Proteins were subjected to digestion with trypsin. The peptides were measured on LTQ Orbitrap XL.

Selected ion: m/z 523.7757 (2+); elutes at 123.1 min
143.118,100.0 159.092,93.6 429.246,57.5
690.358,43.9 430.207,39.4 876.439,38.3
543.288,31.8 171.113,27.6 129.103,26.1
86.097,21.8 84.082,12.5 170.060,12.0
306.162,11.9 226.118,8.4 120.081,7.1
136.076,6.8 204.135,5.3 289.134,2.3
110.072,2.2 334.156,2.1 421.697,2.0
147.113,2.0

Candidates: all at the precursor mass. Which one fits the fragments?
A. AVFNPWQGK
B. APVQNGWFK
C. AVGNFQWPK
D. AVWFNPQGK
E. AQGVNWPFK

Option D: AVWFNPQGK. For the b and y ions, the match counts are 4 for A, 1 for B, 3 for C, 7 for D and 1 for E.

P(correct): 99%
Peak labels: 84.08 immonium K-NH3; 120.08 immonium F; 129.10 y1-H2O; 143.12 a2; 147.11 y1; 159.09 immonium W; 171.11 b2; 204.14 y2; 226.12 int(PQ); 306.16 int(WF-CO); 334.16 int(WF); 429.25 y4; 430.21 y7-NH3++; 543.29 y5; 690.36 y6; 876.44 y7